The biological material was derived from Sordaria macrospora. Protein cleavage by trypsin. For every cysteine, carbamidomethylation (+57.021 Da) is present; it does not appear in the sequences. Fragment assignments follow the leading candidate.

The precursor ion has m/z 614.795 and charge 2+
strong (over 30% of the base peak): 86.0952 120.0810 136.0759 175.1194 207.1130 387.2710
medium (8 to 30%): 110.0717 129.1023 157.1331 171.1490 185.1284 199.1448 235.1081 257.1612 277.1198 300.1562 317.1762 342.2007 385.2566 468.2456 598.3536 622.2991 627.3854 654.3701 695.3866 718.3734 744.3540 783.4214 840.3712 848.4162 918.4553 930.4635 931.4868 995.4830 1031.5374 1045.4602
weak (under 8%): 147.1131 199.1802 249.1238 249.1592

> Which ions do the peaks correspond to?
  175.1194 y1
  385.2566 y3
  718.3734 y5
  235.1081 b2
  654.3701 y5-CH4SO
  207.1130 a2
  86.0952 imm L/I
  120.0810 imm F
  136.0759 imm Y

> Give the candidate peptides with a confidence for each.
1. AYFEWM(+15.99)PIR (prob. 95%)
Likely also present: LADWFESYAK, 2+, precursor 615.30. Ions: y1 147.1131, b2 185.1284, b3 300.1562, y4 468.2456, y6 744.3540, y8 1045.4602